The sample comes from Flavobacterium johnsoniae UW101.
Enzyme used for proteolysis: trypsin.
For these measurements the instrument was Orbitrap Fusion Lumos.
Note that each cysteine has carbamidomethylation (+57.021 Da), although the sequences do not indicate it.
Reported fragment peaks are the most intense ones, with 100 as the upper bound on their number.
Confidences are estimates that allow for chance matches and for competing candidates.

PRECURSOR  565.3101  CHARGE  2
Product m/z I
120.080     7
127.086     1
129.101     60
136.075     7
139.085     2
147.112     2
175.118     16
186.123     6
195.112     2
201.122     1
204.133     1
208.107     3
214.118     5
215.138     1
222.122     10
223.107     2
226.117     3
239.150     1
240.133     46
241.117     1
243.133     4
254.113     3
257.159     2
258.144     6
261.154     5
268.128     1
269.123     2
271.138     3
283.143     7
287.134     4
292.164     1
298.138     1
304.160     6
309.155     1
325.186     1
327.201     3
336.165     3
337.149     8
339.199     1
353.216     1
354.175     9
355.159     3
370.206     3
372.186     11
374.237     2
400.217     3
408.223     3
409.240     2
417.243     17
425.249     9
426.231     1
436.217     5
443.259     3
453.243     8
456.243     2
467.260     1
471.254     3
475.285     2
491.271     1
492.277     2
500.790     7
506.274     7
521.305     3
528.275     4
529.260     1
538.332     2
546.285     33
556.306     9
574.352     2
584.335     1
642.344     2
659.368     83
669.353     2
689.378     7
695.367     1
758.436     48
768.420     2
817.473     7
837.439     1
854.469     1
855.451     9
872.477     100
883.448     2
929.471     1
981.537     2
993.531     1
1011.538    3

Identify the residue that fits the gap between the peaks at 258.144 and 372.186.
The residue mass of asparagine (N) is 114.043, which matches the gap of 114.042.

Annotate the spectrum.
175.118 (y1 +R); 304.160 (y2 +E); 417.243 (y3 +I); 546.285 (y4 +E); 659.368 (y5 +L); 758.436 (y6 +V); 872.477 (y7 +N); 500.790 (y8^2 +K); 258.144 (b2 +EK); 372.186 (b3 +N); 471.254 (b4 +V); 584.335 (b5 +L); 287.134 (y2-17); 400.217 (y3-17); 528.275 (y4-18); 529.260 (y4-17); 642.344 (y5-17); 854.469 (y7-18); 855.451 (y7-17); 492.277 (y8-17^2); 240.133 (b2-18); 241.117 (b2-17); 354.175 (b3-18); 355.159 (b3-17); 453.243 (b4-18); 695.367 (b6-18); 443.259 (a4); 556.306 (precursor-18^2); 186.123 (int. NV-28); 214.118 (int. NV); 215.138 (int. LE-28); 243.133 (int. LE); 327.201 (int. NVL); 456.243 (int. NVLE)

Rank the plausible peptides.
EKNVLEIER
How sure: secure
Runners-up: -